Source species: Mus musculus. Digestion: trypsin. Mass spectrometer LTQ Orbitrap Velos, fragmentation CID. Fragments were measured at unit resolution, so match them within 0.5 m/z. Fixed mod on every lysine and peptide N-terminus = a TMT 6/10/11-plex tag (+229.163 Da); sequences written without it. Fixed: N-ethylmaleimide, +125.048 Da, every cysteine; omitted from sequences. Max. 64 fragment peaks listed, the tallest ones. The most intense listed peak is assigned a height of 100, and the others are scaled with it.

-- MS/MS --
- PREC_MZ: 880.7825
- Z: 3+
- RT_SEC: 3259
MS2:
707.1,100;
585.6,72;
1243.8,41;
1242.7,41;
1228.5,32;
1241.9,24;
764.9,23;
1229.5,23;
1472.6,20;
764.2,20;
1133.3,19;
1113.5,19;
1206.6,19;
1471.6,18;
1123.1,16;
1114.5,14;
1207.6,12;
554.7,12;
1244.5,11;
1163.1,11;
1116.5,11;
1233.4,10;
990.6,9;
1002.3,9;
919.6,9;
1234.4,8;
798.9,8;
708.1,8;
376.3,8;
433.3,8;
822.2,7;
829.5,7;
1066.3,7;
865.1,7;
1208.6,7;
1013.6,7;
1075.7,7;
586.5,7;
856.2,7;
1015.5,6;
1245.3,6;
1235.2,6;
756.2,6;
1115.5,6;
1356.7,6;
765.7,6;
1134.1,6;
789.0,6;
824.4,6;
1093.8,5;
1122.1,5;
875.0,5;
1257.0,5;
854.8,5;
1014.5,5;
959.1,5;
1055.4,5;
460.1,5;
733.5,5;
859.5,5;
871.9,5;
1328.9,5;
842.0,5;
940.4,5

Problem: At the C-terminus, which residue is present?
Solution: K, lysine.

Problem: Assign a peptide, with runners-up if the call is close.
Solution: SSSFSSWDDGADSYWKK
Reliability: confident

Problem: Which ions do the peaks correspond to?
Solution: 585.6 y5 2+, 707.1 y8 2+, 733.5 y2, 764.9 y9 2+, 822.2 y10 2+, 919.6 y3, 1002.3 y13 2+, 1075.7 y14 2+, 1113.5 b8, 1114.5 b8 M+1, 1133.3 b16 2+, 1163.1 y16 2+, 1228.5 b9, 1229.5 b9 M+1, 1356.7 b11, 1471.6 b12, 1472.6 b12 M+1

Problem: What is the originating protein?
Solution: ADP-ribosylation factor GTPase-activating protein 3 (Arfgap3, Q9D8S3), residues 372 to 388.

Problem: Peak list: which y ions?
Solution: y2, y3, y5, y8, y9, y10, y13, y14 and y16.